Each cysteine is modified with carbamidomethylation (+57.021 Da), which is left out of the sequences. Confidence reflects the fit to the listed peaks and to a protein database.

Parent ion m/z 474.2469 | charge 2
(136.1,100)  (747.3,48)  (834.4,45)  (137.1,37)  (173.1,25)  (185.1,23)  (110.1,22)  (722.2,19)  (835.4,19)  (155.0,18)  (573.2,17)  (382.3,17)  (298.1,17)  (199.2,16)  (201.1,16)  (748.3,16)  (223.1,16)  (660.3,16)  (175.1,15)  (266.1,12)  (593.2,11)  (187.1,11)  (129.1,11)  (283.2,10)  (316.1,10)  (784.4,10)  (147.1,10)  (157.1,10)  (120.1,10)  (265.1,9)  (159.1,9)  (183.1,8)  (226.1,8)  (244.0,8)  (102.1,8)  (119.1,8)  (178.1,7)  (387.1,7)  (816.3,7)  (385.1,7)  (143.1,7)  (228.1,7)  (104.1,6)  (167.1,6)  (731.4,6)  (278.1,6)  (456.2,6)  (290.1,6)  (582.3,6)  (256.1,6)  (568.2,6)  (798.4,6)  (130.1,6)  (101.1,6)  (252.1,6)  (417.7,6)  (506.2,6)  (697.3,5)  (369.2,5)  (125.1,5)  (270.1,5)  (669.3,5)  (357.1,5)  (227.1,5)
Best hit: LSSSVSAMR(+10)
Est. probability: 99%
Modified residues: a heavy SILAC label on R9 | Elemental formula: C31[13C]6H68N8[15N]4O14S | Intensity explained: 37% | Cleavages seen: 7 of 8 | Protein's organism: Homo sapiens | Precursor neutral mass: 946.479 Da
Peak identities: 185.1 [y1] | 316.1 [y2] | 387.1 [y3] | 573.2 [y5] | 660.3 [y6] | 747.3 [y7] | 834.4 [y8] | 417.7 [y8(2+)] | 201.1 [b2] | 167.1 [y1-H2O] | 298.1 [y2-H2O] | 369.2 [y3-H2O] | 816.3 [y8-H2O] | 183.1 [b2-H2O] | 270.1 [b3-H2O] | 357.1 [b4-H2O] | 173.1 [a2] | 104.1 [imm(M)] | 748.3 [y7 13C] | 835.4 [y8 13C]

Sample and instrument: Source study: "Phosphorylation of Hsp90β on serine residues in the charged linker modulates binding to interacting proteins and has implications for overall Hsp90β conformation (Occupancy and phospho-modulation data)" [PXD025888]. Derived from Homo sapiens. Which instrument? Orbitrap Fusion. Expect fragment mass errors of up to 0.5 m/z.